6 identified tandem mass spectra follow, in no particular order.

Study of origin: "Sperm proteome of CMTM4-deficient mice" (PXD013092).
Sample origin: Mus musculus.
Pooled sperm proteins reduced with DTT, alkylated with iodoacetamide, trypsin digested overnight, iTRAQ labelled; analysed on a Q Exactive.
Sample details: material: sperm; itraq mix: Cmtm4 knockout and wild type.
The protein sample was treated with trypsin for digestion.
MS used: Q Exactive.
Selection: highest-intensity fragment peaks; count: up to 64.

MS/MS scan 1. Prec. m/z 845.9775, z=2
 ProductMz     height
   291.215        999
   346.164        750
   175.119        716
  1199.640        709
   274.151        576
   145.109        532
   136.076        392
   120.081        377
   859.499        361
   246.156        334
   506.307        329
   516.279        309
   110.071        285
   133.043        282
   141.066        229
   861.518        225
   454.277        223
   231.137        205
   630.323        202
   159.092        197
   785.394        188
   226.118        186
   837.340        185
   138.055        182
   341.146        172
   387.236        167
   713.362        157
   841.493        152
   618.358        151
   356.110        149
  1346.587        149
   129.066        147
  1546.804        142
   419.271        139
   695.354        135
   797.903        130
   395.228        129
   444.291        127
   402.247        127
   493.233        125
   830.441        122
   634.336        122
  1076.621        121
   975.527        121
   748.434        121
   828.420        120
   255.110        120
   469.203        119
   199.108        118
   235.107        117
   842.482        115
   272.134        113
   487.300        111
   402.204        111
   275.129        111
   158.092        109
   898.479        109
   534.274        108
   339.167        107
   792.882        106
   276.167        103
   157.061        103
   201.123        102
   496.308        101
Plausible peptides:
* [iTRAQ4plex]-ELENTVLELSQK[iTRAQ4plex] (99%)
Marked peaks: 145.11 is tag ion, 246.16 is a1, 274.15 is b1, 291.22 is y1, 387.24 is b2, 402.25 is y2-NH3, 419.27 is y2, 506.31 is y3, 516.28 is b3, 630.32 is b4, 713.36 is b5-H2O, 748.43 is y5, 830.44 is b6, 861.52 is y6

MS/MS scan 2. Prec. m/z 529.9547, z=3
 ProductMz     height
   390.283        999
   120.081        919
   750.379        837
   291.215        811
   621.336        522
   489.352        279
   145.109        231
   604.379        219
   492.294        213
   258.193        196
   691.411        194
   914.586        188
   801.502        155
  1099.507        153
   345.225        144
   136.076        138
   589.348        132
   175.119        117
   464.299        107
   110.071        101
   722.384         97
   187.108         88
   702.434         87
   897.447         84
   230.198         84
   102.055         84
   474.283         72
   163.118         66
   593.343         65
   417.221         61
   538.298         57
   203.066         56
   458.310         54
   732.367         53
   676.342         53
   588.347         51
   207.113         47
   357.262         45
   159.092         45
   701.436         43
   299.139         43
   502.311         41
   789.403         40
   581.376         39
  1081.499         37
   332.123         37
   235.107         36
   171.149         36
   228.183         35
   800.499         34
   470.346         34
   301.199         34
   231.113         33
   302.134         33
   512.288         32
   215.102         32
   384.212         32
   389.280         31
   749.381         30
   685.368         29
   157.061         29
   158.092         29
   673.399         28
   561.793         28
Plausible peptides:
* [iTRAQ4plex]-ISFEEFSDVVK[iTRAQ4plex] (99%)
Marked peaks: 102.06 is imm(E), 120.08 is imm(F), 145.11 is tag ion, 187.11 is int(DV-CO), 203.07 is int(SD), 207.11 is int(SF-CO), 215.10 is int(DV), 230.20 is a1, 235.11 is int(SF), 258.19 is b1, 291.22 is y1, 302.13 is int(SDV), 345.23 is b2, 390.28 is y2, 464.30 is a3, 474.28 is b3-H2O, 489.35 is y3, 492.29 is b3, 593.34 is a4, 604.38 is y4, 621.34 is b4, 673.40 is y5-H2O, 691.41 is y5, 722.38 is a5, 732.37 is b5-H2O, 750.38 is b5, 897.45 is b6, 1081.50 is b8-H2O, 1099.51 is b8

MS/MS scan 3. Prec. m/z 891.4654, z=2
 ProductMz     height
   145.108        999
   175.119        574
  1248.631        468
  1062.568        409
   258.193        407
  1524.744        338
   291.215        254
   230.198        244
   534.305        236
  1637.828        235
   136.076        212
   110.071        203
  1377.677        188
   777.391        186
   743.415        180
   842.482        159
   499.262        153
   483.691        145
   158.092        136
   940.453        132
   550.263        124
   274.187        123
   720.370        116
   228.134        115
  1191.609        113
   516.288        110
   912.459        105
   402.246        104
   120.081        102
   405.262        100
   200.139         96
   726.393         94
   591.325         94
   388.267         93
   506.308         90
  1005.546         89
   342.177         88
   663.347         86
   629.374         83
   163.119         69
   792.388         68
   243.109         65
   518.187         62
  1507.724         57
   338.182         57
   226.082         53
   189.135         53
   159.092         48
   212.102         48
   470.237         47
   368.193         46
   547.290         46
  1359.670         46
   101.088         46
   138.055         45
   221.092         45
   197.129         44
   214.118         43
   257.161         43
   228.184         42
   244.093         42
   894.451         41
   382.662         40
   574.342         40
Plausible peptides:
* [iTRAQ4plex]-IFEGEGYVNLNQVR (99%)
Marked peaks: 120.08 is imm(F), 136.08 is imm(Y), 145.11 is tag ion, 158.09 is y1-NH3, 175.12 is y1, 200.14 is int(NL-CO), 214.12 is int(VN), 221.09 is int(GY), 226.08 is int(GEG-H2O), 228.13 is int(NL), 230.20 is a1, 243.11 is int(NQ), 244.09 is int(GEG), 257.16 is y2-NH3, 258.19 is b1, 274.19 is y2, 342.18 is int(NLN), 402.25 is y3, 405.26 is b2, 470.24 is int(NLNQ), 499.26 is y4-NH3, 506.31 is a3, 516.29 is y4, 534.31 is b3, 591.33 is b4, 629.37 is y5, 720.37 is b5, 726.39 is y6-NH3, 743.42 is y6, 777.39 is b6, 842.48 is y7, 912.46 is a7, 940.45 is b7, 1005.55 is y8, 1062.57 is y9, 1191.61 is y10, 1248.63 is y11, 1359.67 is y12-H2O, 1377.68 is y12, 1507.72 is y13-NH3, 1524.74 is y13

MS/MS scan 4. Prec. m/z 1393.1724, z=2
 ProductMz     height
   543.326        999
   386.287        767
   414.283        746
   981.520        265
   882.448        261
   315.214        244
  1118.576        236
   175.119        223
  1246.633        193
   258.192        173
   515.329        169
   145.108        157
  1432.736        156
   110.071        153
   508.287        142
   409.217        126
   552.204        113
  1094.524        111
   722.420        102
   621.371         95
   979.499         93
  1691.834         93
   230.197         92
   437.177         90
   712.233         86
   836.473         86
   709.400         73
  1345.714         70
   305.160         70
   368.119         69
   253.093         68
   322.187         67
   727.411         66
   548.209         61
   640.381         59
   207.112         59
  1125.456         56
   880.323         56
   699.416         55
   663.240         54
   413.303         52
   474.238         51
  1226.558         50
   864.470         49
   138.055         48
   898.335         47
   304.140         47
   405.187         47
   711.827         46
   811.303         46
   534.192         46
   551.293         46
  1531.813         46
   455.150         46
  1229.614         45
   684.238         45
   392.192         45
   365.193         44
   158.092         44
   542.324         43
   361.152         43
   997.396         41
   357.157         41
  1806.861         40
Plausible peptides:
* [iTRAQ4plex]-LGVEPSHDDC[Carbamidomethyl]VSVQHVC[Carbamidomethyl]TIVSFR (99%)
Marked peaks: 110.07 is imm(H), 145.11 is tag ion, 158.09 is y1-NH3, 175.12 is y1, 230.20 is a1, 253.09 is int(HD), 258.19 is b1, 305.16 is y2-NH3, 315.21 is b2, 322.19 is y2, 361.15 is int(VC[Carbamidomethyl]T), 365.19 is int(VQH), 368.12 is int(HDD), 386.29 is a3, 392.19 is y3-NH3, 409.22 is y3, 414.28 is b3, 437.18 is int(PSHD), 455.15 is int(SHDD), 474.24 is int(VC[Carbamidomethyl]TI), 508.29 is y4, 515.33 is a4, 543.33 is b4, 552.20 is int(PSHDD), 621.37 is y5, 640.38 is b5, 699.42 is a6, 709.40 is b6-H2O, 711.83 is b12-H2O++, 712.23 is int(PSHDDC[Carbamidomethyl]), 722.42 is y6, 727.41 is b6, 836.47 is a7, 864.47 is b7, 882.45 is y7, 979.50 is b8, 981.52 is y8, 1094.52 is b9, 1118.58 is y9, 1229.61 is y10-NH3, 1246.63 is y10, 1345.71 is y11, 1432.74 is y12, 1531.81 is y13, 1691.83 is y14, 1806.86 is y15

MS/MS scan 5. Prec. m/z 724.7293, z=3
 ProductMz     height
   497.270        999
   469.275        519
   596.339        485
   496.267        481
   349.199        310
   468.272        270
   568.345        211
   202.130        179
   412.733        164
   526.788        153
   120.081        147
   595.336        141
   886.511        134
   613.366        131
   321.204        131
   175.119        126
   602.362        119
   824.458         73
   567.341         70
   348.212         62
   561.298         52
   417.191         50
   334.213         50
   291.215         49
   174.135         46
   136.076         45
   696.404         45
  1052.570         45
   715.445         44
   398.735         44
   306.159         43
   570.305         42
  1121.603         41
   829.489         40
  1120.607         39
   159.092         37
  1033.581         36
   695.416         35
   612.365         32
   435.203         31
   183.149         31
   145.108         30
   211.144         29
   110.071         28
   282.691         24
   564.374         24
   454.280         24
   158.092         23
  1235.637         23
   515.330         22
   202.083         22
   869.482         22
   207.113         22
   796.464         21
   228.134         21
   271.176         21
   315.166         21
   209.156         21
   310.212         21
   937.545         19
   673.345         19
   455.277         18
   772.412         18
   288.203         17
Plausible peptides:
* [iTRAQ4plex]-K[iTRAQ4plex]FMELDSFGNISNILR (99%)
Marked peaks: 120.08 is imm(F), 145.11 is tag ion, 158.09 is y1-NH3, 175.12 is y1, 209.16 is b1++, 271.18 is y2-NH3, 282.69 is b2++, 288.20 is y2, 315.17 is int(NIS), 348.21 is b3++, 412.73 is b4++, 469.28 is b5++, 515.33 is y4, 526.79 is b6++, 561.30 is b7-H2O++, 564.37 is b2, 570.31 is b7++, 602.36 is y5, 695.42 is b3, 715.45 is y6, 796.46 is a4, 824.46 is b4, 829.49 is y7, 869.48 is y8-NH3, 886.51 is y8, 937.55 is b5, 1033.58 is y9, 1052.57 is b6, 1120.61 is y10, 1121.60 is y10 M+1, 1235.64 is y11

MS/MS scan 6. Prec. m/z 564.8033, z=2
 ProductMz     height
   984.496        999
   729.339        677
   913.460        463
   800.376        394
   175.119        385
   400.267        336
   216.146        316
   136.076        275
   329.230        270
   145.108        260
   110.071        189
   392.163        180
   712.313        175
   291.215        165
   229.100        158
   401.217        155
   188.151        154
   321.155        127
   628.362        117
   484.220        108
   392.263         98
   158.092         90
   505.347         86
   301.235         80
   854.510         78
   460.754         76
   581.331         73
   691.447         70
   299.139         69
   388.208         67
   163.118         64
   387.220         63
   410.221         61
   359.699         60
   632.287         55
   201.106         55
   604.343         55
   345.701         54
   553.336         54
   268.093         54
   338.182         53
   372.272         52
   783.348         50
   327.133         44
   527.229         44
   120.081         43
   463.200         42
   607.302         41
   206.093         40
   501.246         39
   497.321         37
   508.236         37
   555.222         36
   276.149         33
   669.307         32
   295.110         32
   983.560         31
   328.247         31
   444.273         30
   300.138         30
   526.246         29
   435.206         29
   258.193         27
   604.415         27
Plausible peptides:
* [iTRAQ4plex]-ALAPMYYR (99%)
Marked peaks: 136.08 is imm(Y), 145.11 is tag ion, 158.09 is y1-NH3, 175.12 is y1, 188.15 is a1, 201.11 is int(PM-CO), 216.15 is b1, 229.10 is int(PM), 295.11 is int(MY), 299.14 is int(YY-CO), 300.14 is int(APM), 301.24 is a2, 321.16 is y2-NH3, 327.13 is int(YY), 329.23 is b2, 338.18 is y2, 372.27 is a3, 392.16 is int(PMY), 400.27 is b3, 463.20 is int(APMY), 484.22 is y3-NH3, 497.32 is b4, 501.25 is y3, 628.36 is b5, 632.29 is y4, 712.31 is y5-NH3, 729.34 is y5, 783.35 is y6-NH3, 800.38 is y6, 913.46 is y7